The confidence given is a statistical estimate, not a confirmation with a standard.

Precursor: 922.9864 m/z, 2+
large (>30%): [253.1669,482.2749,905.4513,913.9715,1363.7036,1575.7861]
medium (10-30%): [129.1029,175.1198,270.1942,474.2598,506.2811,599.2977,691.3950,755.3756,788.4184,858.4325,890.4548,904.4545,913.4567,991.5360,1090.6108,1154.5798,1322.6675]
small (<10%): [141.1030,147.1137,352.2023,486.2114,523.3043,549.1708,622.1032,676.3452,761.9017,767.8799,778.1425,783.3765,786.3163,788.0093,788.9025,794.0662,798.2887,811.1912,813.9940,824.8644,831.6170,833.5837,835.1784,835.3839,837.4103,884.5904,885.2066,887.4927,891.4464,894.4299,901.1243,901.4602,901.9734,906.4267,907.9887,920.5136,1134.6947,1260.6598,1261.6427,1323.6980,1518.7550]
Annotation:
1363.7036  y15+
482.2749  b4+
1575.7861  y17+
913.9715  precursor-H2O++
253.1669  b2-NH3+
1322.6675  b14+
270.1942  b2+
175.1198  y1+
506.2811  y5-NH3+
1090.6108  y12+
691.3950  y7+
991.5360  y11+
1154.5798  b12+
755.3756  b7+
523.3043  y5+
920.5136  y10+
837.4103  b8-NH3+
352.2023  y3-NH3+
Match: LRPDGSEVASAAPAPGPPR
Match confidence: 0.90
Precursor error: +2.3 ppm
Matched intensity: 52%
Bonds covered: 8 of 18
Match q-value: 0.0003
Source protein: E3 ubiquitin-protein ligase MIB2 (MIB2, Q96AX9)
Residues: 874-892
Organism: Homo sapiens
Stretches of unproven order: L1-R2, P3-D4, G5-E7, S10-A12, P13-A14, P15-P18

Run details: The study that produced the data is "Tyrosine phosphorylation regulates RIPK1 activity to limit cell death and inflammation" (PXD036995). The sample was obtained from Homo sapiens. Sample details: strain: HEK293T; material: cells; genotype: overexpression of Flag-tagged human RIPK1; treatment: anti-Flag pull-down of Flag-RIPK1; extract: anti-Flag immunoprecipitate, in-gel tryptic digest. Enzymatic digestion was performed using trypsin. Precursors were fragmented using HCD; instrument: Orbitrap Fusion.